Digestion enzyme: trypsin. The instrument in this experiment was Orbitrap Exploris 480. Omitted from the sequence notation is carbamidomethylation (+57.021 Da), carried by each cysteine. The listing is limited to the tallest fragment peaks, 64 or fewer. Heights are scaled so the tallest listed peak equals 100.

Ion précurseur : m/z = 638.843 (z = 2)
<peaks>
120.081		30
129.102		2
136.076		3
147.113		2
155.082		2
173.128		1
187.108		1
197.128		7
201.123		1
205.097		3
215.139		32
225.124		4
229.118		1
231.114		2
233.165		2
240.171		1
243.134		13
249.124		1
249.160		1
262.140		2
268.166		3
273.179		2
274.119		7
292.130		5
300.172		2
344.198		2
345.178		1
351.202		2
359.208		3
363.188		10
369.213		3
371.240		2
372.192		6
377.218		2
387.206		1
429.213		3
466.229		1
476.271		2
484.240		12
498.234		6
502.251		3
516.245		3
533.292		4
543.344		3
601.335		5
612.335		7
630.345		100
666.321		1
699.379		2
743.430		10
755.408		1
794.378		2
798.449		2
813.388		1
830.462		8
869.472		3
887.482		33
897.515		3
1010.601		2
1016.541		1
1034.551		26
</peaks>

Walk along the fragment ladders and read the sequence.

With m/z 638.843 and charge 2+, the precursor has a neutral mass of 1275.671 Da.

y ions: C-terminus first, starting mass water plus a proton (19.018):
y1 147.113: +128.095 = K
y2 262.140: +115.027 = D
y3 363.188: +101.048 = T
y4 476.271: +113.083 = L/I
y5 533.292: +57.021 = G
y6 630.345: +97.053 = P
y7 743.430: +113.085 = L/I
y8 830.462: +87.032 = S
y9 887.482: +57.020 = G
y10 1034.551: +147.069 = F
Step from the final y ion to the whole peptide (MH+): 242.13 = a gap, perhaps E + L/I, or K + N

What the steps support is (242.13 Da)FGSLPGLTDK; they leave the rest open. Mass does not tell L from I, so L stands for either.

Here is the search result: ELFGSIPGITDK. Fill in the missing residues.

The gap of 242.13 is EL, calculated 242.127.
Whole peptide: calculated 1275.671 Da, measured 1275.671.

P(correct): 99%
Assigned peaks: 630.35 y6, 887.48 y9, 215.14 a2, 120.08 F immonium, 1034.55 y10, 243.13 b2, 484.24 internal PGITD, 743.43 y7, 363.19 y3, 830.46 y8, 612.34 y6-H2O, 274.12 internal FGS-H2O, 372.19 b3-H2O, 292.13 internal FGS, 533.29 y5, 225.12 b2-H2O, 268.17 internal IPG, 369.21 internal PGIT, 869.47 y9-H2O, 516.25 b5-H2O, 429.21 b4-H2O, 205.10 internal FG, 147.11 y1, 155.08 internal PG, 262.14 y2, 476.27 y4, 129.10 y1-H2O, 1016.54 y10-H2O, 173.13 internal SI-CO, 201.12 internal SI, 345.18 y3-H2O